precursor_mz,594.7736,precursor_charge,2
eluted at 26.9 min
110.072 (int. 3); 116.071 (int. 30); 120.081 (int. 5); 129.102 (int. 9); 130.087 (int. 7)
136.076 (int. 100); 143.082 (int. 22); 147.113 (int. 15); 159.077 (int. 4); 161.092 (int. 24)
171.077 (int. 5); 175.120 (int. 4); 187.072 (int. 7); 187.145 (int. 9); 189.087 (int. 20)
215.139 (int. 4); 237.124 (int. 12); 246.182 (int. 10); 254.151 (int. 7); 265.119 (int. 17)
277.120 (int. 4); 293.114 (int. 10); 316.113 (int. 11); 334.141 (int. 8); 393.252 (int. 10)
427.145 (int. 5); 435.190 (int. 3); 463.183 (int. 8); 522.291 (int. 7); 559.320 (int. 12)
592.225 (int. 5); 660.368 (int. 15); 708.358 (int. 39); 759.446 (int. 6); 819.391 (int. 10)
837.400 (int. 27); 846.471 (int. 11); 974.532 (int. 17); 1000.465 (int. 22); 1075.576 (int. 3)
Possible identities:
#1 STYEGEEFVK, probability 0.99
Formula: C53H77N11O20
Calculated monoisotopic mass: 1187.5346 Da
Precursor mass error: -1.7 ppm
Matched intensity: 71%
Bonds covered: 7 of 9
Neutral mass: 1187.533 Da
Residues whose order the peaks leave open: S1-T2, G5-E6
Matched peaks: 120.081 Imm-F | 129.102 y1-H2O | 130.087 y1-NH3 | 136.076 Imm-Y | 147.113 y1 | 159.077 internal-EG-CO | 161.092 a2 | 171.077 b2-H2O | 187.072 internal-EG | 189.087 b2 | 237.124 internal-TY-CO | 246.182 y2 | 265.119 internal-TY | 277.120 internal-EF | 293.114 internal-YE | 316.113 internal-EGE | 334.141 b3-H2O | 393.252 y3 | 463.183 b4-H2O | 522.291 y4 | 708.358 y6 | 819.391 y7-H2O | 837.400 y7 | 1000.465 y8

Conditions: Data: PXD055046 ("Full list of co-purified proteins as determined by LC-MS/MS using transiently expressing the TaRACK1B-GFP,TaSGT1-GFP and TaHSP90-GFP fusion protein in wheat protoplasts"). The sample is from Triticum aestivum. Experimental condition: material: protoplasts; genotype: transient expression of TaSGT1-GFP; treatment: bait TaSGT1-GFP; time: 16 h after transfection; extract: immunoprecipitation eluate. Digestion of the proteins employed trypsin. Fragmentation: HCD.